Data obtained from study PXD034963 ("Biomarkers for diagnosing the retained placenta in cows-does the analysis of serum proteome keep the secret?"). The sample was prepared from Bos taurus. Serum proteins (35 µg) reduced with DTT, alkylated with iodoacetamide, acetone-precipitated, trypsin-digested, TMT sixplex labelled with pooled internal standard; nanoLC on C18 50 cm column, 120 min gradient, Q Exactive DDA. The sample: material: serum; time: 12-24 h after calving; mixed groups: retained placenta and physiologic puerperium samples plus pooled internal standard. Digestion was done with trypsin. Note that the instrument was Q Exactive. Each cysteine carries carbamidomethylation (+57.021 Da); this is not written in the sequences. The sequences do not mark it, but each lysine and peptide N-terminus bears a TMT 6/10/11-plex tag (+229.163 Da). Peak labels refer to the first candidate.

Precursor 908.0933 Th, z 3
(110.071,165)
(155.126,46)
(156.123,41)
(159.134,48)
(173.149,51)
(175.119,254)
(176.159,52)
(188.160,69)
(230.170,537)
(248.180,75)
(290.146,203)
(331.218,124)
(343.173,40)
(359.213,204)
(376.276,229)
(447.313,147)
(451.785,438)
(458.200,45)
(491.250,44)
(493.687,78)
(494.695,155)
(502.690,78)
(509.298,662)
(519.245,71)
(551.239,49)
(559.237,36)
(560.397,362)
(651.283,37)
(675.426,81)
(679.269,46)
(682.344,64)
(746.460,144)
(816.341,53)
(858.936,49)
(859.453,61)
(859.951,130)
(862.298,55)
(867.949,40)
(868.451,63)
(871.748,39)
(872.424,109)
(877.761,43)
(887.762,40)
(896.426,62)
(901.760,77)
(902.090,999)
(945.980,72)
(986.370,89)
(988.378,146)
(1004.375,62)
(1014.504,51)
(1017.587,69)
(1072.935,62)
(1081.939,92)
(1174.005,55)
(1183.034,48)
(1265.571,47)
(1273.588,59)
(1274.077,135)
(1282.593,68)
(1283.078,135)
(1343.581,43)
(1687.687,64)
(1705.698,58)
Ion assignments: y1 +K = 376.276 | y2 +A = 447.313 | y3 +L = 560.397 | y4 +D = 675.426 | y5 +A = 746.460 | y6++ +R = 451.785 | y7 +D = 1017.587 | y7++ = 509.298 | y10++ +CAD = 682.344 | y13++ +LLE = 859.951 | y15++ +GD = 945.980 | b1 +E = 359.213 | b2 +C = 519.245 | b3 +C = 679.269 | b6 +H(+15.99)GD = 1004.375 | b6++ = 502.690 | b7++ +L = 559.237 | b12 = 1705.698 | b16++ = 1081.939 | b18++ +LA = 1174.005 | b6-H2O = 986.370 | b6-H2O++ = 493.687 | b12-H2O = 1687.687 | b16-H2O++ = 1072.935 | a1 = 331.218 | a2 = 491.250 | a3 = 651.283 | parent-H2O+++ = 902.090 | internal DRA = 343.173 | internal ADDR = 458.200 | imm. H = 110.071 | cleaved tag = 230.170
Proposed peptides: {"ECCH(+15.99)GDLLECADDRADLAK": 0.65}
Neutral mass: 2721.258 Da